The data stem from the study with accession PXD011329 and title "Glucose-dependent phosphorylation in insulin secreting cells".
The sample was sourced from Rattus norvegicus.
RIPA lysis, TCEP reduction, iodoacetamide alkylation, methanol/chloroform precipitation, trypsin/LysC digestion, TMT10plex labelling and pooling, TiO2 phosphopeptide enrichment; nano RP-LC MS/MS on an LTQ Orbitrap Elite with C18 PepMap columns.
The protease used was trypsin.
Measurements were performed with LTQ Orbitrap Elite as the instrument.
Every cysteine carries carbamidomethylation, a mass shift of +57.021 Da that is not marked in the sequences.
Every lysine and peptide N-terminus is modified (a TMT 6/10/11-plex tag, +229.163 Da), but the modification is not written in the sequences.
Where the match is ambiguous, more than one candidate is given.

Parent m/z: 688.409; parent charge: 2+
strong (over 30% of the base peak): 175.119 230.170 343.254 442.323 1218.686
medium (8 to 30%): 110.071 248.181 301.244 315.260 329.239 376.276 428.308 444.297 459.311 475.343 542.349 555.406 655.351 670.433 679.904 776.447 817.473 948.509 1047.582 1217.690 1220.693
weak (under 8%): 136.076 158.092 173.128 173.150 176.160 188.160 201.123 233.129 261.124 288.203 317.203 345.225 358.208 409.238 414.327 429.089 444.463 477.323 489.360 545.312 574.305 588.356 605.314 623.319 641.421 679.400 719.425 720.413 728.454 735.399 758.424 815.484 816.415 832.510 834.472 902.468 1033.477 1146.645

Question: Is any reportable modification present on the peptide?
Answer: No modification to report.

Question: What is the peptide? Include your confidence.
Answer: VVNVSSSVSLR [confident, 99%]

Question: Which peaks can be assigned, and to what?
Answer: 175.119 is y1, 288.203 is y2, 735.399 is y7, 834.472 is y8, 948.509 is y9, 1047.582 is y10, 329.239 is b1, 428.308 is b2, 542.349 is b3, 641.421 is b4, 728.454 is b5, 815.484 is b6, 158.092 is y1-NH3, 358.208 is y3-NH3, 301.244 is a1, 679.400 is parent-H2O^2, 679.904 is parent-NH3^2, 230.170 is intact tag

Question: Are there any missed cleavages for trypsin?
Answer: None present.

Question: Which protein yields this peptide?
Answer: Carbonyl reductase [NADPH] 1 (Cbr1, P47727), residues 135 to 145.

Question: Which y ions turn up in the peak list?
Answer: y1, y2, y7, y8, y9 and y10.

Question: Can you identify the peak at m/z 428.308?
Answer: That's b2 at m/z 428.308, in other words the first 2 residues (VV), charge 1+.